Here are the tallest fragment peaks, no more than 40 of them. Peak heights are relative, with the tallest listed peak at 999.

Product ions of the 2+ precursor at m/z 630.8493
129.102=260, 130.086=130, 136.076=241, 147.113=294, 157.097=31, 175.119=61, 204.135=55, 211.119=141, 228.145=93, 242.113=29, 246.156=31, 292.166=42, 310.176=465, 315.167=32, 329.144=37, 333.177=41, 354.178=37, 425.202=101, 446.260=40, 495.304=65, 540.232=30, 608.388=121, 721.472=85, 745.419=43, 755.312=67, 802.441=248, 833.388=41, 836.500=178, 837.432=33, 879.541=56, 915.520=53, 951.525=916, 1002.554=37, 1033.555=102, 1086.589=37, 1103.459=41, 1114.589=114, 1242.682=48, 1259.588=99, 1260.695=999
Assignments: 129.102 [y1-18]; 130.086 [y1-17]; 136.076 [immonium Y]; 147.113 [y1]; 211.119 [b2-17]; 228.145 [b2]; 292.166 [y2-18]; 310.176 [y2]; 425.202 [y3]; 495.304 [b5]; 540.232 [y4]; 608.388 [b6]; 721.472 [b7]; 836.500 [b8]; 837.432 [y7]; 951.525 [b9]; 1033.555 [y9]; 1086.589 [a10]; 1114.589 [b10]; 1260.695 [precursor]
Proposed sequence: ARPVALLDDYK
Confidence: 99%
Runners-up: none found
Calculated mass: 1259.6874 Da
Precursor error: -2.6 ppm
Share of listed intensity explained: 80%
Protein: Putative glycosyl transferase, family 4 (NVIE_013370, A0A060HG28)
Position in protein: 270-280
Precursor neutral mass: 1259.684 Da

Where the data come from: Source organism: Nitrososphaera viennensis EN76. Conditions of this sample: strain: EN76; material: membrane fraction; medium: freshwater medium with ammonium chloride and pyruvate; setting: continuous bioreactor culture; extract: n-dodecyl-beta-D-maltoside solubilised membrane proteins, gel bands. Proteolysis was carried out with trypsin. Tandem mass spectra were obtained on Q Exactive HF. Where isotope peaks gave a fragment's charge, it was converted to its singly charged m/z.